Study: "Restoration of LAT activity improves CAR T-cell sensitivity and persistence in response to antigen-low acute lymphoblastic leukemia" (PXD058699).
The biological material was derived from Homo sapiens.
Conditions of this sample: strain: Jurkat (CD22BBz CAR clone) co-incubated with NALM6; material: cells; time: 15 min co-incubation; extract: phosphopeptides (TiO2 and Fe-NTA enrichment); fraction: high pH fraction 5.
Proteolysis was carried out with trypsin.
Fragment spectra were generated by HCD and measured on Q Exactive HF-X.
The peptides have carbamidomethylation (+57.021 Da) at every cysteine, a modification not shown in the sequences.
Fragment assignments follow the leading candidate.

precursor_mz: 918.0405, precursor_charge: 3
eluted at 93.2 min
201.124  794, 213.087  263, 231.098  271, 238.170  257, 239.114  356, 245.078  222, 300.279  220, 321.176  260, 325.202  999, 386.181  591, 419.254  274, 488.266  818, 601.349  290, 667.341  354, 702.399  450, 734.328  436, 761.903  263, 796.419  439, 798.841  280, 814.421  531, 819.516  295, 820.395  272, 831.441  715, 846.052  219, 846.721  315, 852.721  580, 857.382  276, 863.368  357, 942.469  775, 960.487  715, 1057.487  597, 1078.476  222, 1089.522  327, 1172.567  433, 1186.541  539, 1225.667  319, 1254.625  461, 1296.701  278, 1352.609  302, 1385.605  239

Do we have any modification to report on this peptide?
Yes, it bears phosphorylation on T11, phosphorylation on T13 and a SILAC label on K22.

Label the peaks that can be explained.
325.20 is y3 | 488.27 is y4 | 201.12 is b2 | 942.47 is b8 | 831.44 is y7 | 960.49 is y8 | 1057.49 is b9 | 1186.54 is b10 | 702.40 is y6 | 1172.57 is y10-98 | 667.34 is b6 | 1089.52 is y9 | 601.35 is y5 | 231.10 is int. ET | 213.09 is int. ET-18 | 238.17 is y2 | 245.08 is int. DE

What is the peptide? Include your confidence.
{"SLLSHEFQDET[Phospho]DT[Phospho]EEETLYSSK[Label:2H(4)]": 0.99}

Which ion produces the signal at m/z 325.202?
Ion y3 is the peak at m/z 325.202: the last 3 residues (SSK), charge 1+.

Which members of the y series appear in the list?
y2, y3, y4, y5, y6, y7, y8 and y9.

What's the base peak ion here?
The identity of the m/z 325.202 peak is y3: the last 3 residues (SSK), charge 1+.